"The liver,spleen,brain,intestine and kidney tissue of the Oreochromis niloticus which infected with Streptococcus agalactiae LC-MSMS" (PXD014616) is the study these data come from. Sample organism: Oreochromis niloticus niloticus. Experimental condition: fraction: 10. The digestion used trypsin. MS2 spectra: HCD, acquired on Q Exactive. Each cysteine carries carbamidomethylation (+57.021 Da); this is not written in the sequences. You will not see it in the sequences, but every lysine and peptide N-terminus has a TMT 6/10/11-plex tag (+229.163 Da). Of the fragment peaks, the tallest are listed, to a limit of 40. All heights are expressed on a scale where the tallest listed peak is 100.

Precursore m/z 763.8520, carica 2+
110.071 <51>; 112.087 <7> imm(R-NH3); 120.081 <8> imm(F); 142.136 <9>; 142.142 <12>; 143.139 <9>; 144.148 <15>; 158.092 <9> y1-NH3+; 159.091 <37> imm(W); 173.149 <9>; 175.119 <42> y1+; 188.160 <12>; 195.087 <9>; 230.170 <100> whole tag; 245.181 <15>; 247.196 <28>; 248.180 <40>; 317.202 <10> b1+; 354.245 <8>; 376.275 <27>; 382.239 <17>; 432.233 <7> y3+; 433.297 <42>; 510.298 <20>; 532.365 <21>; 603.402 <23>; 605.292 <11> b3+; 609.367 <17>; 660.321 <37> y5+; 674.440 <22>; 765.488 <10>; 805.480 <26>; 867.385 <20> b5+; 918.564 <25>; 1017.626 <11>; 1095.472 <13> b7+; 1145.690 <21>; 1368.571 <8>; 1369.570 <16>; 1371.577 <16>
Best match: SCQFDNNWAR (firm, 99%)
Modified residues: only the fixed ones
Theoretical neutral mass: 1525.6935 Da
Precursor mass error: -2.7 ppm
Matched intensity: 36%
Cleavages seen: 5 of 9
Precursor neutral mass: 1525.689 Da
Order not fixed by the main ion series: C2-Q3, F4-D5, W8-A9